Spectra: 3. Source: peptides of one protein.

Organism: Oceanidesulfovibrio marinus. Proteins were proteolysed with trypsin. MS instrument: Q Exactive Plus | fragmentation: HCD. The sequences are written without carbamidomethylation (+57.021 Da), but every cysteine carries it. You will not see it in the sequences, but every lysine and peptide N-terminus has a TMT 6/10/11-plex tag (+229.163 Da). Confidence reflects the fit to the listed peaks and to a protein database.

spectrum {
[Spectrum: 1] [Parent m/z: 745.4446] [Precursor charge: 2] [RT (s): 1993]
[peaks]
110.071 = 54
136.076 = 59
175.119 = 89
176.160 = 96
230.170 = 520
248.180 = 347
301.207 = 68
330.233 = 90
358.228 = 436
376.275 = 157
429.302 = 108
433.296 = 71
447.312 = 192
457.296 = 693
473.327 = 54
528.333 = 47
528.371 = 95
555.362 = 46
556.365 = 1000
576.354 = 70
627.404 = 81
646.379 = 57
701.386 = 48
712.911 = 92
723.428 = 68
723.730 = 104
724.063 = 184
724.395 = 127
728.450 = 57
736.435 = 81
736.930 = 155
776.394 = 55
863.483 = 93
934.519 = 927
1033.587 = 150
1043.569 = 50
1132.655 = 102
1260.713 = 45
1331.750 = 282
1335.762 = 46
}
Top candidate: QVVPNFEKA, very strong, 99%
Fragment matches: 556.365 = b3, 934.519 = y6, 457.296 = b2, 230.170 = intact tag, 358.228 = b1, 447.312 = y2, 736.930 = precursor-NH3++, 1033.587 = y7, 429.302 = a2, 1132.655 = y8, 528.371 = a3, 330.233 = a1, 736.435 = precursor-H2O++, 576.354 = y3, 723.428 = y4, 1043.569 = b7

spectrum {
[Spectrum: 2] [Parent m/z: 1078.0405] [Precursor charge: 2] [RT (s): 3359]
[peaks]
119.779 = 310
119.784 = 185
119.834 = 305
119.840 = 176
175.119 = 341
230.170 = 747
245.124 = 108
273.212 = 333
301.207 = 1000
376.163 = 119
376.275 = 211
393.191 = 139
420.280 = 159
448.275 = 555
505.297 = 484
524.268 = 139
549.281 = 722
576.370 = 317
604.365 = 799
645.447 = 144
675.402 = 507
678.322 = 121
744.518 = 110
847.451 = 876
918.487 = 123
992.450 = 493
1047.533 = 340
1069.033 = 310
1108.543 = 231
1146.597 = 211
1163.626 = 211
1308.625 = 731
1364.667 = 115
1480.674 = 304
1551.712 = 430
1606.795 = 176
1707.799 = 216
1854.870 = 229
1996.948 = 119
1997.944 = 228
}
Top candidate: AFGVAGDAEVW[Dioxidation]LEGVMSR, strong, 90%
Fragment matches: 301.207 = b1, 847.451 = b7, 604.365 = b4, 230.170 = intact tag, 1308.625 = y11, 549.281 = y5, 448.275 = b2, 675.402 = b5, 992.450 = y8-NH3, 505.297 = b3, 1551.712 = y14, 175.119 = y1, 1047.533 = b9, 273.212 = a1, 576.370 = a4, 1069.033 = precursor-H2O++, 1480.674 = y13, 1108.543 = y9, 1854.870 = y17, 1707.799 = y16, 1146.597 = b10, 1606.795 = b13, 420.280 = a2, 393.191 = y3, 918.487 = b8, 678.322 = y6, 376.163 = y3-NH3, 1364.667 = b11, 245.124 = y2-NH3

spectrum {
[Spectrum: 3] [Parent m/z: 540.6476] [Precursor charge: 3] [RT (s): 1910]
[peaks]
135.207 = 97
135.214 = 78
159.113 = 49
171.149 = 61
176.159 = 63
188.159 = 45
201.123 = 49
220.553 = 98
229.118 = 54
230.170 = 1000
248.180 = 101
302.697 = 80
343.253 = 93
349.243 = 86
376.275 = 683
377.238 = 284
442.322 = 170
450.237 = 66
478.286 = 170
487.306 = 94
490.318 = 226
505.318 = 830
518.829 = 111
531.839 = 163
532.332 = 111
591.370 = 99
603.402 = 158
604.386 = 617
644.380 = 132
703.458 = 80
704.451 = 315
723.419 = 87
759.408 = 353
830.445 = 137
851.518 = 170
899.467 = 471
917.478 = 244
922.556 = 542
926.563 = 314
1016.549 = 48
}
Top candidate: IVSDDASVVEK, very strong, 99%
Fragment matches: 230.170 = intact tag, 505.318 = y2, 376.275 = y1, 604.386 = y3, 899.467 = b7-H2O, 759.408 = b5, 917.478 = b7, 442.322 = b2, 830.445 = b6, 644.380 = b4, 487.306 = y2-H2O, 343.253 = b1, 703.458 = y4, 302.697 = y3++, 229.118 = internal VE, 201.123 = internal VE-CO, 1016.549 = b8

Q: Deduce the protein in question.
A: inorganic diphosphatase (DQK91_20870, A0A6M4XCM7).

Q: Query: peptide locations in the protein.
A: IVSDDASVVEK (263-273), AFGVAGDAEVWLEGVMSR (274-291), QVVPNFEKA (294-302).

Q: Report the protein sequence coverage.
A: The sequence coverage is 38 of 306 residues, equal to 12%.